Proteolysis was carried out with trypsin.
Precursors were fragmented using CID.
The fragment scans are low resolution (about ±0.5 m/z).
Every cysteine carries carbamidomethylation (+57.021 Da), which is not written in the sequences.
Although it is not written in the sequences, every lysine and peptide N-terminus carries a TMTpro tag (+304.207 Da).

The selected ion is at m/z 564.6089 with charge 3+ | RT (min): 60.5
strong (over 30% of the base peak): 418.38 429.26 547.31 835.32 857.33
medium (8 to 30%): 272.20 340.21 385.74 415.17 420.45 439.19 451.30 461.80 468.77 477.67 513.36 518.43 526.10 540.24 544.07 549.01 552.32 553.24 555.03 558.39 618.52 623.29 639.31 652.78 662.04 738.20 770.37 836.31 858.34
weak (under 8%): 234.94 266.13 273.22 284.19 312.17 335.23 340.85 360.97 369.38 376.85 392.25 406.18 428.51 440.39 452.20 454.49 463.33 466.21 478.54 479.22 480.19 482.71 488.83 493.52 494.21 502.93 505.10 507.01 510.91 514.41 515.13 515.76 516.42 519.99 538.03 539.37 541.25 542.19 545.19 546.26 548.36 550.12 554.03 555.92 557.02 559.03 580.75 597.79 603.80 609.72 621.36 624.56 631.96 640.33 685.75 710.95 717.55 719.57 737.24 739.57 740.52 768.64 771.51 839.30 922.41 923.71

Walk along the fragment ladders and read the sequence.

The 3+ precursor ion, m/z 564.6089, has neutral mass 1690.805 Da.

y ions, from the C-terminus, starting at water plus a proton (19.018):
y2 272.20: +253.18 = maybe P + R; order not shown
y? 439.19: +166.99 = a gap (residues unknown)
y? 552.32: +113.13 = L/I
y? 639.31: +86.99 = S
y? 738.20: +98.89 = V
y? 835.32: +97.12 = P
y? 922.41: +87.09 = S
From the last y ion up to MH+: 769.40 = a gap (residues unknown)

b series (read from the N-terminus; start 1.007, a proton):
b1 392.25: +391.24 = S with the terminal +304.21
b2 463.33: +71.08 = A
b3 623.29: +159.96 = C(+57.02)
b4 770.37: +147.08 = F
b5 857.33: +86.96 = S

Combined: SACFSPVSL(166.99 Da)(253.18 Da). These steps give only the mass of each gap. Each L may be isoleucine.

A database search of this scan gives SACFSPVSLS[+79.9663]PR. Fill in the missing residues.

The gap of 166.99 is S[+79.9663], calculated 166.998.
The gap of 253.18 is PR, calculated 253.154.
Calculated mass 1690.807 Da; observed 1690.805 Da.

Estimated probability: 98%
Annotated peaks: 418.38 y7^2; 429.26 b5^2; 835.32 y7; 857.33 b5; 468.77 b6-18^2; 461.80 y8^2; 623.29 b3; 639.31 y5; 618.52 b9-18^2; 836.31 y7 isotope; 552.32 y4; 858.34 b5 isotope; 439.19 y3; 662.04 b10-98^2; 477.67 b6^2; 770.37 b4; 518.43 b7-18^2; 272.20 y2; 738.20 y6; 553.24 y4 isotope; 922.41 y8; 771.51 b4 isotope; 463.33 b2; 392.25 b1